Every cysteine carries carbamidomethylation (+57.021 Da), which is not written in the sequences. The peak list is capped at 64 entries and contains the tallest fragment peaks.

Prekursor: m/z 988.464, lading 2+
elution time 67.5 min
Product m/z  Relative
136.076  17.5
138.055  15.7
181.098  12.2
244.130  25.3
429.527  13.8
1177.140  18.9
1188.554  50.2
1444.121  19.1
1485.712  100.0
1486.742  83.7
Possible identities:
1. SGVSCPTVMCDIFFSLR (60%)
Neutral mass: 1974.913 Da
Annotation: 1188.55 = y9; 1485.71 = y12; 244.13 = b3

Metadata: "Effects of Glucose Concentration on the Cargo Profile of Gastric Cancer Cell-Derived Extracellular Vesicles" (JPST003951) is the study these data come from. Sample: Mus musculus. EVs isolated from conditioned media of GAN-KP cells; proteins analysed by LC-MS/MS on a Q Exactive and searched against SwissProt Mus musculus. Sample details: strain: GAN-KP gastric cancer cells; material: extracellular vesicles from conditioned medium. Digestion was done with trypsin. Data were collected on Q Exactive.